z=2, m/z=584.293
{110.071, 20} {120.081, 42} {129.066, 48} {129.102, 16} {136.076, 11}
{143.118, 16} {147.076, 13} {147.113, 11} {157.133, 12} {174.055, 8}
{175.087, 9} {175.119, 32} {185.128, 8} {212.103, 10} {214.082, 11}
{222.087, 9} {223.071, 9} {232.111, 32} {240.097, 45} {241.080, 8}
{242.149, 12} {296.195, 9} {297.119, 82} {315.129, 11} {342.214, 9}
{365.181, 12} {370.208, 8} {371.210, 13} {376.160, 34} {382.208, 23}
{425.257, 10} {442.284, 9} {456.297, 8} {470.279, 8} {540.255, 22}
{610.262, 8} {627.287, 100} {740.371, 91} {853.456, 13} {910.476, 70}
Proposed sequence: EQGLLSFW(diox)R
Estimated probability: 0.90
Modified residues: dioxidation on W8; Molecular formula: C53H78N14O16; Calculated monoisotopic mass: 1166.5720 Da; Cleavages seen: 6 of 8; Precursor neutral mass: 1166.571 Da
Labelled peaks: 627.287 (y4), 740.371 (y5), 297.119 (b3-H2O), 910.476 (y7), 240.097 (b2-H2O), 120.081 (imm(F)), 376.160 (y2-NH3), 175.119 (y1), 540.255 (y3), 853.456 (y6), 315.129 (b3), 241.080 (b2-NH3), 610.262 (y4-NH3)

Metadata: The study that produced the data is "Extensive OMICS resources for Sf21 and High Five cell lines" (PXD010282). The study's record names Spodoptera frugiperda and Trichoplusia ni. Experimental condition: strain: Sf21; material: cells; extract: tryptic peptides, high pH reversed-phase prefractionated; method: MaxQuant Andromeda peak list, HCD FTMS. Protease: trypsin. Fragments with a clear isotope pattern were recalculated as singly charged ions.